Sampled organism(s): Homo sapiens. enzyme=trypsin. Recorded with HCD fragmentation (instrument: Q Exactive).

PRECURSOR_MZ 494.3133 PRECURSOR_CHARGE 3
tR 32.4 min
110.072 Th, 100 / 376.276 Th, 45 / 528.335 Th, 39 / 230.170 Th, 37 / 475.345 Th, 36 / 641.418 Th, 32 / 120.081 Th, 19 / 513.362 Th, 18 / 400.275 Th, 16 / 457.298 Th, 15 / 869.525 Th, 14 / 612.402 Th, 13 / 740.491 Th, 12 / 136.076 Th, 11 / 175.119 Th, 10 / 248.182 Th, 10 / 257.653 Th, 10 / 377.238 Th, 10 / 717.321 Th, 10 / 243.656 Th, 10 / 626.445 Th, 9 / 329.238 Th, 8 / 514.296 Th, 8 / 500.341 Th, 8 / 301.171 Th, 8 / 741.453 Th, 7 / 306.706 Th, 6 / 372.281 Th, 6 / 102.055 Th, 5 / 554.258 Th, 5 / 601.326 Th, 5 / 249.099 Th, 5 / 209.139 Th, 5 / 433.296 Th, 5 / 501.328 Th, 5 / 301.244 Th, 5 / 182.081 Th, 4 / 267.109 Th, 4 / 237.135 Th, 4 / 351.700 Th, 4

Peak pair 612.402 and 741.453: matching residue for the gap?
The match is glutamate (E): gap 129.051, residue mass 129.043.

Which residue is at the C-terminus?
Lysine (K).

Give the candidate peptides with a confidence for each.
1) [+229.1629]-VQALVEHVK[+229.1629] (prob. 99%)

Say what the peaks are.
y1 at 376.276, y2 at 475.345, y3 at 612.402, y3^2+ at 306.706, y4 at 741.453, b1 at 329.238, b2 at 457.298, b3 at 528.335, b4 at 641.418, b5 at 740.491, b6 at 869.525, a1 at 301.244, a3 at 500.341, int(HV-28) at 209.139, int(HV) at 237.135, int(EH-18) at 249.099, int(EH) at 267.109, imm. E at 102.055, imm. H at 110.072, intact tag at 230.170

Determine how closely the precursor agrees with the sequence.
By calculation the m/z is 494.3132, which means an error of +0.1 ppm.

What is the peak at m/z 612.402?
m/z: 612.402 | Ion: y3 | Description: the last 3 residues (HVK), charge 1+

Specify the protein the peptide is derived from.
Prosaposin (PSAP, P07602), residues 219 to 227.

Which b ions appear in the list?
b1, b2, b3, b4, b5 and b6.